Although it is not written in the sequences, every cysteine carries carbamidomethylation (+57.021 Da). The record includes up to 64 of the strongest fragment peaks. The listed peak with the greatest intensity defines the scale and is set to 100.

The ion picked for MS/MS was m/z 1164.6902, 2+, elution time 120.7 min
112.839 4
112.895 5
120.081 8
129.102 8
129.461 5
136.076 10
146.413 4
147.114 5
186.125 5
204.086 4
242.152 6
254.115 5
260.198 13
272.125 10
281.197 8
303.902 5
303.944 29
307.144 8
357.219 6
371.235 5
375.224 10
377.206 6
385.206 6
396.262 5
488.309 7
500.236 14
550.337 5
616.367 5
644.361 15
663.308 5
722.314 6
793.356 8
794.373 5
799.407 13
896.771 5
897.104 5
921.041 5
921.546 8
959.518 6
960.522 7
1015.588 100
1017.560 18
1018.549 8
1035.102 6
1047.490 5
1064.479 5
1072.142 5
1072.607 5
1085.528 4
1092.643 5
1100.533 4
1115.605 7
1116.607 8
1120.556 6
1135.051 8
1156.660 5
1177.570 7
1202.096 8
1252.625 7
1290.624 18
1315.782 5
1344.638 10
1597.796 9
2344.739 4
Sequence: GKLPPGPTPFPIIGNILQIDIK
Probability correct: 90%
Modified residues: none
Formula: C111H182N26O28
Theoretical neutral mass: 2327.3617 Da
Precursor error: +1.8 ppm
Backbone bonds with an ion: 10 of 21
Organism: Mus musculus
Observed mass: 2327.366 Da
Assignments: 1015.588 (y19++); 260.198 (y2); 375.224 (y3); 921.546 (b18++ isotope); 281.197 (b3-H2O); 129.102 (y1-H2O); 120.081 (immonium F); 488.309 (y4); 1035.102 (b20++); 357.219 (y3-H2O); 1315.782 (b13); 147.114 (y1); 550.337 (b6); 616.367 (y5); 921.041 (b18++); 186.125 (b2); 1072.142 (y20++); 396.262 (b4)

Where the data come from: Sample species: Mus musculus. Sample details: genotype: wild type; health: healthy. Enzyme used for proteolysis: trypsin. The spectra come from Q Exactive HF-X, and fragmentation was by HCD.